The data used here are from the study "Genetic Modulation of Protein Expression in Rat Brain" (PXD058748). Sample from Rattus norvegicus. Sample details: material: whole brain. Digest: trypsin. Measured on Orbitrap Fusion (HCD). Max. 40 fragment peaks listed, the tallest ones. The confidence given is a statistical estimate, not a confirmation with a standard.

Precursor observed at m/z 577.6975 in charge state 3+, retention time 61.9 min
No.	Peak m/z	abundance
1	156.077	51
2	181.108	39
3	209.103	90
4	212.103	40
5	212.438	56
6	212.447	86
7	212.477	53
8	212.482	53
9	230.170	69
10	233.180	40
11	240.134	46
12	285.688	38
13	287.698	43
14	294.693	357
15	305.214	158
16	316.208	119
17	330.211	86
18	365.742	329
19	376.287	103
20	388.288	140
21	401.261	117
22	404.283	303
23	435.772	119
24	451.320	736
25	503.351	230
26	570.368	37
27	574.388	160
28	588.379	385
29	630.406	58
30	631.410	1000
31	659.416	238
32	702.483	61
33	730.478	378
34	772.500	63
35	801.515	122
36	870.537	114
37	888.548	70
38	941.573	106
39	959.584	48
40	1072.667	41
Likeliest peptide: (tmtpro)-VVAGVASALAHK(tmtpro)
How sure: firm
Molecular formula: C66[13C]14H137N17[15N]4O20; Precursor error: +0.4 ppm; Backbone bonds with an ion: 11 of 11; Neutral mass: 1730.071 Da; Stretches of unproven order: none
Peak identities: 181.108 int AH-CO | 209.103 int AH | 294.693 y2²⁺ | 305.214 intact tag | 330.211 y3²⁺ | 376.287 a1 | 404.283 b1 | 451.320 y1 | 503.351 b2 | 570.368 y2-H2O | 574.388 b3 | 588.379 y2 | 631.410 b4 | 659.416 y3 | 702.483 a5 | 730.478 b5 | 772.500 y4 | 801.515 b6 | 870.537 b7-H2O | 888.548 b7 | 941.573 b8-H2O | 959.584 b8 | 1072.667 b9